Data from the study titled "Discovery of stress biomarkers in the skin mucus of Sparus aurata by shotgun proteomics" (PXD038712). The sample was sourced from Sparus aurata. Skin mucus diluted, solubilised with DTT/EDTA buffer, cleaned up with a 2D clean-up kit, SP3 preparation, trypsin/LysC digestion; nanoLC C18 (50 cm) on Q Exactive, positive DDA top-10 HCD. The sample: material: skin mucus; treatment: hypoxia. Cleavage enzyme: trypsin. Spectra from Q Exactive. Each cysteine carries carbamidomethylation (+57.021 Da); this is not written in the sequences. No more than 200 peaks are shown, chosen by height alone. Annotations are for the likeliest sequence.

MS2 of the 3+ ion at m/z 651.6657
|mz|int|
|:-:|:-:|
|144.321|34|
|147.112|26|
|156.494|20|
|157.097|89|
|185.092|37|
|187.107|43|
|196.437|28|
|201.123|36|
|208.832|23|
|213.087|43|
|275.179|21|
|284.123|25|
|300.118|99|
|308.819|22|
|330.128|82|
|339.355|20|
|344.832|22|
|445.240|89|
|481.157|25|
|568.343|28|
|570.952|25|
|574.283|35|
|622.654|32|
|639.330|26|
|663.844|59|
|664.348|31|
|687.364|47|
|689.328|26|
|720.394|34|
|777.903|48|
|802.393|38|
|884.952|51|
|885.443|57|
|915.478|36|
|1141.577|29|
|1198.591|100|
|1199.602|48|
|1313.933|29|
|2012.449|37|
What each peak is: 147.112 y1 +K, 445.240 y5, 574.283 y6 +E, 687.364 y7 +I, 802.393 y8 +D, 915.478 y9 +L, 1141.577 y11 +PE, 1198.591 y12 +G, 663.844 y13(2+) +K, 720.394 y14(2+) +I, 777.903 y15(2+) +D, 884.952 y17(2+) +DV, 622.654 y18(3+) +P, 185.092 b2 +SP, 300.118 b3 +D, 187.107 y2-NH3, 157.097 a2, 213.087 int(PD), 284.123 int(GPE), 330.128 int(DVD), 664.348 y13(2+) iso1, 1199.602 y12 iso1
Peptide: SPDVDIKGPELDIEGPSGK
Match probability: 99%
Other possibilities: nothing close
Formula: C84H137N21O32; Backbone bonds with an ion: 14 of 18; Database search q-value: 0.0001; Organism: Sparus aurata; Measured neutral mass: 1951.975 Da